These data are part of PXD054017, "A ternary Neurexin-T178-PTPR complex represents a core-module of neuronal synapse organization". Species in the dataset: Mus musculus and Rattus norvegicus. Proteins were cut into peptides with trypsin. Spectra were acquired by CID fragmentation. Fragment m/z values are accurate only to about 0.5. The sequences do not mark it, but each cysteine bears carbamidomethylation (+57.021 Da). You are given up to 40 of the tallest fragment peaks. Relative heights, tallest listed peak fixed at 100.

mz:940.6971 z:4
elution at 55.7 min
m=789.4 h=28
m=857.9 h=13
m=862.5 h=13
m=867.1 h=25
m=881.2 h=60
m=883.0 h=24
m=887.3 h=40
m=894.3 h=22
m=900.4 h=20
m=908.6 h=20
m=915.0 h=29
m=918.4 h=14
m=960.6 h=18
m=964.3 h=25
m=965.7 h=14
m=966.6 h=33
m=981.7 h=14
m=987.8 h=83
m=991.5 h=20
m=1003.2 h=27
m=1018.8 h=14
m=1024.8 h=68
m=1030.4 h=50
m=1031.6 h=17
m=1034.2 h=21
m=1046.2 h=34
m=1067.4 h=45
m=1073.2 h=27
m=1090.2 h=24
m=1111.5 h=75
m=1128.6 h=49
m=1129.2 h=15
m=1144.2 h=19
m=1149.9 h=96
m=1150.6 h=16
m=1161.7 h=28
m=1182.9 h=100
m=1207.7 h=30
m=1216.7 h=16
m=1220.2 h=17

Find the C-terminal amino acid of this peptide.
The residue is arginine (R).

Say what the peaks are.
789.4 -> y(7) | 918.4 -> y(8) +E | 881.2 -> y(23)+++ | 987.8 -> y(26)+++ +AM[Oxidation]T | 1030.4 -> y(27)+++ +Q | 1111.5 -> y(29)+++ +DQ | 1149.9 -> y(30)+++ +D | 1182.9 -> y(31)+++ +V

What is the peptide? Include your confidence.
- LTVDDQQAM[Oxidation]TGQM[Oxidation]AGDHTRLEFHNIETGIITER [almost certain]

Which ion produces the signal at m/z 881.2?
The ion y(23)+++ accounts for m/z 881.2: the last 23 residues (GQMAGDHTRLEFHNIETGIITER), charge 3+.

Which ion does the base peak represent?
m/z 1182.9 is labelled y(31)+++, which refers to the last 31 residues (VDDQQAMTGQMAGDHTRLEFHNIETGIITER), charge 3+.

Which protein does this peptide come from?
Neurexin-1 (Nrxn1, Q9CS84, Mus musculus), residues 830 to 862; the same sequence is also encoded elsewhere (other genes: 2).

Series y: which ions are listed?
y7, y8, y23, y26, y27, y29, y30 and y31.